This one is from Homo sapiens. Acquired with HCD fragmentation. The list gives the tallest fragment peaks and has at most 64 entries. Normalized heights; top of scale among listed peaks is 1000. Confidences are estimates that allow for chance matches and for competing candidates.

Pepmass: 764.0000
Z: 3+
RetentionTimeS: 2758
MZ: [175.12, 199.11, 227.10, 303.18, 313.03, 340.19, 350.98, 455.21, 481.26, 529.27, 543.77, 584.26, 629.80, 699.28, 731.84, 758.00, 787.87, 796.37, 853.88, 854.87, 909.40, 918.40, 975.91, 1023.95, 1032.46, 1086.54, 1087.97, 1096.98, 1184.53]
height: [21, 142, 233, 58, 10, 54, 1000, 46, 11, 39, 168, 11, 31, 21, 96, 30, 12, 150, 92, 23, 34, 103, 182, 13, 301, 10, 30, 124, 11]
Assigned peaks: y_1 (175.12), y_2 (303.18), y_4 (529.27), y_8 (1086.54), y_8++ (543.77), y_10++ (629.80), y_12++ (731.84), y_13++ (796.37), y_14++ (853.88), y_15++ (918.40), y_16++ (975.91), y_17++ (1032.46), y_18++ (1096.98), b_2 (227.10), b_3 (340.19), b_4 (455.21), b_5 (584.26), b_6 (699.28), y_15-H2O++ (909.40), y_18-H2O++ (1087.97), a_2 (199.11), precursor-H2O+++ (758.00)
Top candidate: PELDEDEGFGDWSQRPEQR
Confidence in the match: very likely
Could also be: none found
Modifications: none | Molecular formula: C97H140N28O37 | Calculated mass: 2288.9934 Da | Precursor mass error: -6.7 ppm | Explained intensity: 65% | Cleavages seen: 12 of 18 | Protein: Lymphocyte-specific protein 1 (LSP1, P33241) | Species: Homo sapiens